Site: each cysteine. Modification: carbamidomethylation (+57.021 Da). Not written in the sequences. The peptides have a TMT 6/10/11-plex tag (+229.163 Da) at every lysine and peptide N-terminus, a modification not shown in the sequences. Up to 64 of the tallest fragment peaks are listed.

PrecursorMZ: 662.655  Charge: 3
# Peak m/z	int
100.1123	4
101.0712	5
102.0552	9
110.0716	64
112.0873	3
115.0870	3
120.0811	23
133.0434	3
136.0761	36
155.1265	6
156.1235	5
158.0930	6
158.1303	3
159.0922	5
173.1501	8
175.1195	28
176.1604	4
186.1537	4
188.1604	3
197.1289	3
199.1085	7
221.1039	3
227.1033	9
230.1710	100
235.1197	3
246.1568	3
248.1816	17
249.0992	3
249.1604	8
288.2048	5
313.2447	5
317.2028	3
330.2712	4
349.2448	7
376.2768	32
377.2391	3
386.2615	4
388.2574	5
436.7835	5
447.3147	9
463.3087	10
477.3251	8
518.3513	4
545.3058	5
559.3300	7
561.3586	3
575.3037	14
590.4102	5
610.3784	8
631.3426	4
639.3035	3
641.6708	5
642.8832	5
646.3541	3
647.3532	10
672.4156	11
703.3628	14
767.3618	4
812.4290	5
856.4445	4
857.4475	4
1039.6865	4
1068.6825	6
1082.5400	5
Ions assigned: {"immonium Q": 101.0712, "immonium E": 102.0552, "immonium H": 110.0716, "immonium F": 120.0811, "cleaved tag": 230.1710, "a1": 349.2448, "y1": 376.2768, "b1": 377.2391, "y2": 463.3087, "b3-64": 575.3037, "y3": 610.3784, "b3": 639.3035, "b4-64": 703.3628, "b4": 767.3618, "y5": 856.4445, "y5 isotope": 857.4475, "y7": 1082.5400}
Interpretation: FM[+15.9949]DQHPEMDFSK, confident
PTMs: oxidation on M2
Formula: C82[13C]8H134N18[15N]2O26S2
Calculated monoisotopic mass: 1984.9429 Da
Bond coverage: 8 of 11
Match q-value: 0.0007
Residues whose order the peaks leave open: M2-D3, P6-E7, M8-D9

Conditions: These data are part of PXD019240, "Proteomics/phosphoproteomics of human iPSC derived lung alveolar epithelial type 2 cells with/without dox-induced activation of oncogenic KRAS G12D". The sample was obtained from Homo sapiens. The sample: strain: iPSC line with NKX2-1 GFP and SFTPC tdTomato reporters; material: iPSC-derived alveolar epithelial type 2 cells; genotype: doxycycline-inducible KRAS G12D in AAVS1; extract: whole proteome; tmt mix: doxycycline vs vehicle. Enzymatic digestion was performed using trypsin. Instrument used: Q Exactive HF-X. Note that fragments of known charge are reported as if singly charged.